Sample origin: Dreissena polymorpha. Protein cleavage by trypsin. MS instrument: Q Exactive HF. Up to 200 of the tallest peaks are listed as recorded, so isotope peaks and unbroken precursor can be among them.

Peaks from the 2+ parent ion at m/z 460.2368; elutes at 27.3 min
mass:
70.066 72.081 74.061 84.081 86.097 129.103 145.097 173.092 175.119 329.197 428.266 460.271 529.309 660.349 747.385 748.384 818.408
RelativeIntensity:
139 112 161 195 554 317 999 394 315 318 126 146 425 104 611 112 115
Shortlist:
#1 TASMTVGPR (confident, 99%)
Theoretical neutral mass: 918.4593 Da
Precursor mass error: -0.3 ppm
Share of listed intensity explained: 76%
Bonds covered: 7 of 8
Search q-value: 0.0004
Measured neutral mass: 918.459 Da
Assignments: 70.066 is immonium P, 72.081 is immonium V, 74.061 is a1, 145.097 is a2, 173.092 is b2, 175.119 is y1, 329.197 is y3, 428.266 is y4, 529.309 is y5, 660.349 is y6, 747.385 is y7, 748.384 is y7 isotope, 818.408 is y8